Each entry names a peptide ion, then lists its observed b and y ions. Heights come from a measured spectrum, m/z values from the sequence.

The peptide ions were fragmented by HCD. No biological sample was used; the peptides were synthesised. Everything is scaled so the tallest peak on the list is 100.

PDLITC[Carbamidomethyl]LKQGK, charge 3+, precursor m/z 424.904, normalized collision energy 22
147.11:6 <y1>
213.09:22 <b2>
326.17:9 <b3>
332.19:3 <y3>
417.73:16 <y7^2>
439.26:4 <b4>
460.29:5 <y4>
471.26:8 <b8^2>
474.27:32 <y8^2>
530.81:61 <y9^2>
535.29:3 <b9^2>
540.30:2 <b5>
573.37:6 <y5>
588.33:100 <y10^2>
700.33:3 <b6>
733.40:4 <y6>
834.45:12 <y7>
947.53:2 <y8>

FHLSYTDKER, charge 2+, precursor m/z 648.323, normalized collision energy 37
175.12:18 <y1>
285.13:100 <b2>
304.16:3 <y2>
398.22:21 <b3>
432.26:33 <y3>
485.25:1 <b4>
547.28:3 <y4>
574.79:9 <y9^2>
648.33:14 <y5>
811.39:12 <y6>
864.39:1 <b7>
898.43:58 <y7>
1011.51:61 <y8>

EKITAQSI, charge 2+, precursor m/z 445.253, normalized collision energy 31
132.10:86 <y1>
219.13:100 <y2>
258.14:13 <b2>
347.19:8 <y3>
371.23:22 <b3>
472.28:7 <b4>
543.31:14 <b5>
758.40:13 <b7>

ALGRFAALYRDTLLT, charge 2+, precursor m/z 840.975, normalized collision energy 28
120.07:2 <y1>
185.13:6 <b2>
233.15:8 <y2>
242.15:1 <b3>
398.25:18 <b4>
545.32:3 <b5>
560.32:15 <b10^2>
616.36:4 <b6>
617.84:100 <b11^2>
668.36:9 <b12^2>
687.39:5 <b7>
718.41:2 <y6>
720.40:4 <y12^2>
724.90:16 <b13^2>
748.91:5 <y13^2>
781.45:83 <b14^2>
800.48:10 <b8>
881.47:7 <y7>
963.54:6 <b9>
994.56:6 <y8>
1065.59:6 <y9>
1136.63:7 <y10>
1283.70:16 <y11>

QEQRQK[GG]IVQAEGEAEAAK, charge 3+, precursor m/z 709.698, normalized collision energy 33
147.11:23 <y1>
218.15:17 <y2>
258.11:21 <b2>
289.19:22 <y3>
418.23:13 <y4>
456.74:22 <b6^2>
489.27:25 <y5>
513.28:10 <b7^2>
542.27:9 <b4>
562.81:7 <b8^2>
670.33:49 <b5>
675.33:65 <y7>
804.37:55 <y8>
871.46:7 <y15^2>
875.41:100 <y9>
912.46:18 <b6>
935.49:14 <y16^2>
1003.47:57 <y10>
1025.55:24 <b7>
1102.54:52 <y11>
1124.62:19 <b8>
1215.62:12 <y12>

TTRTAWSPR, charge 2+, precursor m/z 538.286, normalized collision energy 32
175.12:69 <y1>
203.10:21 <b2>
272.17:24 <y2>
359.20:48 <y3>
437.24:17 <y7^2>
460.25:16 <b4>
487.76:12 <y8^2>
531.29:8 <b5>
545.28:26 <y4>
616.32:42 <y5>
717.37:100 <y6>
804.40:74 <b7>
901.45:15 <b8>

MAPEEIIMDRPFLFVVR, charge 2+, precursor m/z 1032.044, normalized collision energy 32
175.12:70 <y1>
203.08:4 <b2>
274.19:7 <y2>
373.26:4 <y3>
517.32:100 <y8^2>
520.32:5 <y4>
574.83:4 <y9^2>
633.41:3 <y5>
640.35:4 <y10^2>
671.31:28 <b6>
696.89:3 <y11^2>
753.44:28 <y12^2>
784.39:10 <b7>
817.96:24 <y13^2>
877.53:29 <y7>
882.48:2 <y14^2>
931.01:21 <y15^2>
966.52:5 <y16^2>
1030.46:11 <b9>
1186.56:10 <b10>
1690.83:2 <b14>
1861.00:3 <y15>

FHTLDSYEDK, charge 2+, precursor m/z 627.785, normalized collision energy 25
147.11:6 <y1>
262.14:16 <y2>
285.13:100 <b2>
386.18:13 <b3>
391.18:3 <y3>
499.27:2 <b4>
554.25:46 <y4>
614.29:6 <b5>
641.28:12 <y5>
701.33:1 <b6>
756.30:10 <y6>
864.39:2 <b7>
869.39:17 <y7>
970.44:87 <y8>
993.43:6 <b8>
1108.46:4 <b9>

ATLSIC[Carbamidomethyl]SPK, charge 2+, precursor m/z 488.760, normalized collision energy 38
147.11:15 <y1>
173.09:27 <b2>
244.17:87 <y2>
331.20:46 <y3>
373.21:2 <b4>
491.23:49 <y4>
604.31:25 <y5>
691.34:100 <y6>
804.43:31 <y7>
905.48:3 <y8>

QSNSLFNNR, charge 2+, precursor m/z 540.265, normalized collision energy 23
175.12:3 <y1>
216.10:12 <b2>
289.16:6 <y2>
403.20:38 <y3>
417.17:3 <b4>
530.26:3 <b5>
550.27:100 <y4>
663.36:28 <y5>
750.39:22 <y6>
864.43:25 <y7>
951.46:9 <y8>